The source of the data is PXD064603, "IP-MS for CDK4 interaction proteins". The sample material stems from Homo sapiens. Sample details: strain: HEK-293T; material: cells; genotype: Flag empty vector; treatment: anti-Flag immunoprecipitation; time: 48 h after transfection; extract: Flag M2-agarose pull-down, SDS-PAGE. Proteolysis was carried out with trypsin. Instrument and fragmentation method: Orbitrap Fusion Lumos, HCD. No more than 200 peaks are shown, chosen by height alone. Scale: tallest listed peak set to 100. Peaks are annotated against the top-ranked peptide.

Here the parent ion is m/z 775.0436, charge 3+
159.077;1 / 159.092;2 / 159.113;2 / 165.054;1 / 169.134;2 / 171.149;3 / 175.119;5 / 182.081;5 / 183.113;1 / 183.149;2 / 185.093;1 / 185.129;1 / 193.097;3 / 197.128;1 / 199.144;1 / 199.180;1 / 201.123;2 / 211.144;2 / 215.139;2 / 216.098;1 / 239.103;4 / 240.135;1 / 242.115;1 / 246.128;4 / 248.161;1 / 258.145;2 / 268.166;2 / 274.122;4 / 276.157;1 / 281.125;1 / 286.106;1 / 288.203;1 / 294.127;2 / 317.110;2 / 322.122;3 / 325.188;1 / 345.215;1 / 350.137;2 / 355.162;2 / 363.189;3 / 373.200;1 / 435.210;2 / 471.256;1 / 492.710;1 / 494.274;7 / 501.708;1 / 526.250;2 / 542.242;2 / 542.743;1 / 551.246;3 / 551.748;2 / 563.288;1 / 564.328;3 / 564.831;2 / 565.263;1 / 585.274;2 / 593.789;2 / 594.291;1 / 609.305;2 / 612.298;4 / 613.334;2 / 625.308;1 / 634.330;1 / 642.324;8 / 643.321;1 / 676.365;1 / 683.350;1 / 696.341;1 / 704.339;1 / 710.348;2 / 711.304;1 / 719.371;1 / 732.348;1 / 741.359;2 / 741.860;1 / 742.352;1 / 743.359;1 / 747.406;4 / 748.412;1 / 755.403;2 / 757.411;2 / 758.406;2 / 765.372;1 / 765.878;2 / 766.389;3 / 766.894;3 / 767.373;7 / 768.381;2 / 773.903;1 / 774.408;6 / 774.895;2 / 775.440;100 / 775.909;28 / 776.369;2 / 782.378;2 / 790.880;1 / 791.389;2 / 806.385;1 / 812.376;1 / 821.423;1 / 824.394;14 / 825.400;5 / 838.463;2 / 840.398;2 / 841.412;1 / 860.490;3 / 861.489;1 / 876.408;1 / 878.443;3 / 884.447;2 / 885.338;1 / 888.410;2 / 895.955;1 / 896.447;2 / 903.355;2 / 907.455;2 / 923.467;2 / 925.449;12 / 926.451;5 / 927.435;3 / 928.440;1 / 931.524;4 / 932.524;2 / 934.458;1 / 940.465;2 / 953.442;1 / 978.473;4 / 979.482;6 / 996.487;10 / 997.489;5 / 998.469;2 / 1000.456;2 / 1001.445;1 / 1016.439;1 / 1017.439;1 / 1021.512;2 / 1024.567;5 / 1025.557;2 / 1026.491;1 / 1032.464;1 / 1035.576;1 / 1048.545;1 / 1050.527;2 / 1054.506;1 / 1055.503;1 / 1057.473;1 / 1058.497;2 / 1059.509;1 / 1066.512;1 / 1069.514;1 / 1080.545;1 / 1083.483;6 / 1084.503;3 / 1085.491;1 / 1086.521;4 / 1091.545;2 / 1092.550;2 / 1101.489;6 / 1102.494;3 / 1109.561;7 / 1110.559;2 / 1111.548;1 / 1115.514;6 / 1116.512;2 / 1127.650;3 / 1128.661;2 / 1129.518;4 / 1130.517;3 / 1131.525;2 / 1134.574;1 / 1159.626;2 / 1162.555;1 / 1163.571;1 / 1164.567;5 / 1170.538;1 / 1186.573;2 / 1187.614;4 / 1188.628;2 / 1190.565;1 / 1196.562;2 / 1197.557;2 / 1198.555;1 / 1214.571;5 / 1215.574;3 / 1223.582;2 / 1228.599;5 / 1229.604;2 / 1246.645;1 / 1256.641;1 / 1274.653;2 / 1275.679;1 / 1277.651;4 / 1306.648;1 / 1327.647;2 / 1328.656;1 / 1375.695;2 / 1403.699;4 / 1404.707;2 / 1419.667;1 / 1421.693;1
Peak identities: none
Candidates, best first: unknown
Measured neutral mass: 2322.109 Da